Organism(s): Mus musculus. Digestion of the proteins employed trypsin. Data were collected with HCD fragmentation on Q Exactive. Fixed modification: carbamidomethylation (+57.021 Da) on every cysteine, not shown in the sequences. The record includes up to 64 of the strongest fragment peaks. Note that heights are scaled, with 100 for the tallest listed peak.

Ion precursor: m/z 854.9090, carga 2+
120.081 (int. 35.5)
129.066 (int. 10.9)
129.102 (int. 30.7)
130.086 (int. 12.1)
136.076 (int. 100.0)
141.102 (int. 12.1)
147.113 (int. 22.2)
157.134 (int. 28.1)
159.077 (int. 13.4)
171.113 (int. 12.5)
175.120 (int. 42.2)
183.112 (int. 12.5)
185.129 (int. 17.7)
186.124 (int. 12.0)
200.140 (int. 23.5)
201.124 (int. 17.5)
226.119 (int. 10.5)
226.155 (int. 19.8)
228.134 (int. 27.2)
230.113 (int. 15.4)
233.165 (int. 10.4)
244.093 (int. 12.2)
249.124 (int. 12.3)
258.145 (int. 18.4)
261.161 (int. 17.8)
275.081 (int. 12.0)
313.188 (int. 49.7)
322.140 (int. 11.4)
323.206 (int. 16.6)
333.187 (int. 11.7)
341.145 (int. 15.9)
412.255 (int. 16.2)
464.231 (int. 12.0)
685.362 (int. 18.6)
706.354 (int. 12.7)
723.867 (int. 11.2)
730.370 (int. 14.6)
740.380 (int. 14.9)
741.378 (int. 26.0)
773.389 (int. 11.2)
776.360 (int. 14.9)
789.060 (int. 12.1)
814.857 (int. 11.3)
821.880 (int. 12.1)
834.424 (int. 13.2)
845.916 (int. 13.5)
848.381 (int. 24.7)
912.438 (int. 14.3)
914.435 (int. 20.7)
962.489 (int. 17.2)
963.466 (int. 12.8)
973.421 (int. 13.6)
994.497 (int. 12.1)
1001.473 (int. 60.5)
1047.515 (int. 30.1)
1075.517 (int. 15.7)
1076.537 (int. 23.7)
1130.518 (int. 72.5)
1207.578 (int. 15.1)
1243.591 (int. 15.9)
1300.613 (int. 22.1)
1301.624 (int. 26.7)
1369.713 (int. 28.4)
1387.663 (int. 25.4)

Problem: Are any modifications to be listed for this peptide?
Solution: Yes, it has deamidation on Q7.

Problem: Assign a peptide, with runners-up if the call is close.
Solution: SAYSGLQ(deam)SSSYLMSAR
How sure: 0.99
Alternatives: n/a

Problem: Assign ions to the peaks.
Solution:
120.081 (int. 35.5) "?"
129.066 (int. 10.9) "?"
129.102 (int. 30.7) "?"
130.086 (int. 12.1) "?"
136.076 (int. 100.0) "Imm-Y"
141.102 (int. 12.1) "?"
147.113 (int. 22.2) "?"
157.134 (int. 28.1) "?"
159.077 (int. 13.4) "b2"
171.113 (int. 12.5) "?"
175.120 (int. 42.2) "y1"
183.112 (int. 12.5) "?"
185.129 (int. 17.7) "?"
186.124 (int. 12.0) "?"
200.140 (int. 23.5) "?"
201.124 (int. 17.5) "?"
226.119 (int. 10.5) "?"
226.155 (int. 19.8) "?"
228.134 (int. 27.2) "?"
230.113 (int. 15.4) "?"
233.165 (int. 10.4) "?"
244.093 (int. 12.2) "?"
249.124 (int. 12.3) "?"
258.145 (int. 18.4) "int. SGL"
261.161 (int. 17.8) "?"
275.081 (int. 12.0) "?"
313.188 (int. 49.7) "?"
322.140 (int. 11.4) "b3"
323.206 (int. 16.6) "?"
333.187 (int. 11.7) "y3"
341.145 (int. 15.9) "?"
412.255 (int. 16.2) "?"
464.231 (int. 12.0) "y4"
685.362 (int. 18.6) "?"
706.354 (int. 12.7) "?"
723.867 (int. 11.2) "?"
730.370 (int. 14.6) "?"
740.380 (int. 14.9) "y6"
741.378 (int. 26.0) "?"
773.389 (int. 11.2) "?"
776.360 (int. 14.9) "?"
789.060 (int. 12.1) "?"
814.857 (int. 11.3) "?"
821.880 (int. 12.1) "?"
834.424 (int. 13.2) "?"
845.916 (int. 13.5) "?"
848.381 (int. 24.7) "?"
912.438 (int. 14.3) "?"
914.435 (int. 20.7) "y8"
962.489 (int. 17.2) "?"
963.466 (int. 12.8) "?"
973.421 (int. 13.6) "?"
994.497 (int. 12.1) "?"
1001.473 (int. 60.5) "y9"
1047.515 (int. 30.1) "?"
1075.517 (int. 15.7) "?"
1076.537 (int. 23.7) "?"
1130.518 (int. 72.5) "y10"
1207.578 (int. 15.1) "?"
1243.591 (int. 15.9) "y11"
1300.613 (int. 22.1) "y12"
1301.624 (int. 26.7) "y12 isotope"
1369.713 (int. 28.4) "?"
1387.663 (int. 25.4) "y13"

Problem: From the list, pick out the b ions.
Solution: b2 and b3.

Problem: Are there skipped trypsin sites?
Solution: None were missed.

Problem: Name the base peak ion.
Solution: That's Imm-Y at m/z 136.076, in other words the immonium ion of tyrosine.